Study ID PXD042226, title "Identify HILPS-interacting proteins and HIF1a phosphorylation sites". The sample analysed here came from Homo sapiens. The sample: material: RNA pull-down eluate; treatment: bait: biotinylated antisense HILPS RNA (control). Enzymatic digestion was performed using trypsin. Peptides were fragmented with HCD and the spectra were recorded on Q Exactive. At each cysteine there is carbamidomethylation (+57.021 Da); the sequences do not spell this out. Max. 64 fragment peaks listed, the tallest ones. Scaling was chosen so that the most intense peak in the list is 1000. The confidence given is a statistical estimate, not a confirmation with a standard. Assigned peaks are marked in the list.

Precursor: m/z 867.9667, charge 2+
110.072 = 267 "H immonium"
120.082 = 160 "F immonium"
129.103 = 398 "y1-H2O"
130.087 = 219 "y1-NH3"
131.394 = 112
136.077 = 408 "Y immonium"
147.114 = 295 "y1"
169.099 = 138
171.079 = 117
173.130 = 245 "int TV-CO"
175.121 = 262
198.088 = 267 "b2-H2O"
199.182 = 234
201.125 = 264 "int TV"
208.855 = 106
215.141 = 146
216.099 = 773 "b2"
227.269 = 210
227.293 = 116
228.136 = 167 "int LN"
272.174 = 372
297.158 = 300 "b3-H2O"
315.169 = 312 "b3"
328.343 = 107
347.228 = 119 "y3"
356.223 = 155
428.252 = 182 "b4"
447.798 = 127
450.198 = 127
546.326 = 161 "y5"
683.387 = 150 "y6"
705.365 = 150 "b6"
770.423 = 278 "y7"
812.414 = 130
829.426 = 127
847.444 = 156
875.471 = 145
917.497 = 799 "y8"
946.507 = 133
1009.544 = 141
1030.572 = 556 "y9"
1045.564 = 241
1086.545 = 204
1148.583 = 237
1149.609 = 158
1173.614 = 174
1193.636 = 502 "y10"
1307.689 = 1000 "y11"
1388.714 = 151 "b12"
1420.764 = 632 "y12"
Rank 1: NTVLNYIFSHAQVTK
Conf.: confident, 99%
PTMs: none | Molecular formula: C79H123N21O23 | Precursor mass error: +5.1 ppm | Cleavages seen: 11 of 14 | Species: Homo sapiens | Measured neutral mass: 1733.919 Da | Specificity: one end was not made by the enzyme | Order not shown by the fragments: N1-T2, A11-Q12, V13-T14